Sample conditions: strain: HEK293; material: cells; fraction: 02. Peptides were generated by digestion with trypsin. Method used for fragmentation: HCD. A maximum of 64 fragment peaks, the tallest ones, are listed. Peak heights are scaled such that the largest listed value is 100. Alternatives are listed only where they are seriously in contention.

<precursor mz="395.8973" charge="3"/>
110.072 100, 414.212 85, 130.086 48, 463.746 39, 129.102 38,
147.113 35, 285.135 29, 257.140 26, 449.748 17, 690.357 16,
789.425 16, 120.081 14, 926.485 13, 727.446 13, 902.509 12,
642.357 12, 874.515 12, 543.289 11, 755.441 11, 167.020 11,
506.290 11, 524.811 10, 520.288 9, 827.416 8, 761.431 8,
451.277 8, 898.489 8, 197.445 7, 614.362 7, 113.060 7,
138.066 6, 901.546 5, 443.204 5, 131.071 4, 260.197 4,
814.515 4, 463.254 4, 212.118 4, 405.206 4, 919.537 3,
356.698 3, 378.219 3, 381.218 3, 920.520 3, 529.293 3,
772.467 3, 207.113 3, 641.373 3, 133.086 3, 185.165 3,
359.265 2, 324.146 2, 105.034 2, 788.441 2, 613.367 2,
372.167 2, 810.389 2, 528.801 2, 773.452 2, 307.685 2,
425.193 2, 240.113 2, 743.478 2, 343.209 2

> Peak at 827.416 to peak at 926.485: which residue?
A difference of 99.069 is observed; it matches valine (V), residue mass 99.068.

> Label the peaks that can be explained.
147.113 y1 | 260.197 y2 | 359.265 y3 | 743.478 y6 | 814.515 y7 | 901.546 y8 | 451.277 y8++ | 524.811 y9++ | 285.135 b2 | 372.167 b3 | 443.204 b4 | 356.698 b6++ | 827.416 b7 | 414.212 b7++ | 926.485 b8 | 463.746 b8++ | 520.288 b9++ | 129.102 y1-H2O | 130.086 y1-NH3 | 613.367 y5-NH3 | 425.193 b4-H2O | 810.389 b7-NH3 | 405.206 b7-H2O++ | 257.140 a2 | 898.489 a8 | 110.072 H immonium | 120.081 F immonium

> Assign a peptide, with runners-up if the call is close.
{"HFSALRDVIK": "firm, 99%"}